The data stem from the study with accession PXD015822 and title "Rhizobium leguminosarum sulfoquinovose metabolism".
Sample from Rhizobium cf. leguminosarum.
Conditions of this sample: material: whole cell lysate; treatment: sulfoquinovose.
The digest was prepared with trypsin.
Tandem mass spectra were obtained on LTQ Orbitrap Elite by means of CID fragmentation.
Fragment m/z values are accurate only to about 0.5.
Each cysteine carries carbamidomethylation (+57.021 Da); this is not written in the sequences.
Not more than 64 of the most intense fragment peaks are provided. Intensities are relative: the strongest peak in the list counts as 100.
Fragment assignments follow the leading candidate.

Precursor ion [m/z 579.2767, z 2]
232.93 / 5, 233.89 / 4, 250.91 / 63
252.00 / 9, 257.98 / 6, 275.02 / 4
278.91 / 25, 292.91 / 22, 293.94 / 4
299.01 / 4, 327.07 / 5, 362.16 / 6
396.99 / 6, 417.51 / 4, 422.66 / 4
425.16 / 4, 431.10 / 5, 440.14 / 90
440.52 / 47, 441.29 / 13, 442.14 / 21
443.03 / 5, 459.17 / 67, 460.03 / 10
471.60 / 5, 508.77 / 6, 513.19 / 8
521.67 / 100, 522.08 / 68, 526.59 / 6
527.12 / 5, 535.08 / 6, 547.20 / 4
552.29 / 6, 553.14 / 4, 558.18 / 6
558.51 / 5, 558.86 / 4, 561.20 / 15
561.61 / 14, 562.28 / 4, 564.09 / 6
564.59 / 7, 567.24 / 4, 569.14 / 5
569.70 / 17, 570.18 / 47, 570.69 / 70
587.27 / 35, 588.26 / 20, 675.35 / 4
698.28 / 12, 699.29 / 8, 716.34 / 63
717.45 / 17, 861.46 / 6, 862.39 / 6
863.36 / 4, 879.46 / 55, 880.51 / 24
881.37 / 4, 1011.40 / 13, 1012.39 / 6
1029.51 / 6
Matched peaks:
* 275.02 = y2 +QK
* 362.16 = y3 +S
* 459.17 = y4 +P
* 587.27 = y5 +K
* 716.34 = y6 +E
* 879.46 = y7 +Y
* 440.14 = y7^2+
* 521.67 = y8^2+ +Y
* 278.91 = b2 +DY
* 442.14 = b3 +Y
* 1011.40 = b8
* 698.28 = y6-H2O
* 861.46 = y7-H2O
* 250.91 = a2
* 570.69 = parent-H2O^2+
* 443.03 = b3 M+1
* 460.03 = y4 M+1
* 717.45 = y6 M+1
* 880.51 = y7 M+1
* 1012.39 = b8 M+1
Call: DYYEKPSQK (confidence 99%)
PTMs: none
Precursor mass error: -1.0 ppm
Bond coverage: 8 of 8
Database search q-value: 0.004
Measured neutral mass: 1156.539 Da
Residues the ladder does not order: none